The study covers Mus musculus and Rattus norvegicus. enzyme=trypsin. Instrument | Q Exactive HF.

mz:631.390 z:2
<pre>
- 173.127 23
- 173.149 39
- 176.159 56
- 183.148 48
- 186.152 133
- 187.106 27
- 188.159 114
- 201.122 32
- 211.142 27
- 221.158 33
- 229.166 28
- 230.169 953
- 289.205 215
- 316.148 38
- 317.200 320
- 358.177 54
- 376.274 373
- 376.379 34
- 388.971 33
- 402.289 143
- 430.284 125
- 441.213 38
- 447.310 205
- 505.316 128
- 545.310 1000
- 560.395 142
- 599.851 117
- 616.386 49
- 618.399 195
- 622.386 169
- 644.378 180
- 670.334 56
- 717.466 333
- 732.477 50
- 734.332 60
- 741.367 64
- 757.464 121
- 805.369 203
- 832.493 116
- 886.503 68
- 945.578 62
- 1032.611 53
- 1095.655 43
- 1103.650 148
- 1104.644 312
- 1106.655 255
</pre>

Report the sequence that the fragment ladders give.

Precursor neutral mass is 1260.765 Da (m/z 631.390, charge state 2+).

In the y series, reading runs from the C-terminus and begins at water plus a proton (19.018):
y1 376.274: +357.256 = K(+229.16)
y2 505.316: +129.042 = E
y3 618.399: +113.083 = L/I
y4 717.466: +99.067 = V
y5 832.493: +115.027 = D
y6 945.578: +113.085 = L/I
MH+ - last y ion: 316.19 = S with the terminal +229.16

b series, N-terminal end first, starting from the mass of a proton (1.007):
b1 317.200: +316.193 = S with the terminal +229.16
b2 430.284: +113.084 = L/I
b3 545.310: +115.026 = D
b4 644.378: +99.068 = V
b5 757.464: +113.086 = L/I
b6 886.503: +129.039 = E
How far from the last b ion to MH+ minus water? 357.26 = K(+229.16)

The spectrum is assigned to (tmt)-SIDVIEK(tmt), calculated mass 1260.769 Da. These steps cannot tell L from I.

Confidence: 0.98
Assigned peaks:
376.274  y1
505.316  y2
618.399  y3
717.466  y4
832.493  y5
945.578  y6
317.200  b1
430.284  b2
545.310  b3
644.378  b4
757.464  b5
886.503  b6
289.205  a1
402.289  a2
616.386  a4
622.386  precursor-H2O++
230.169  tag ion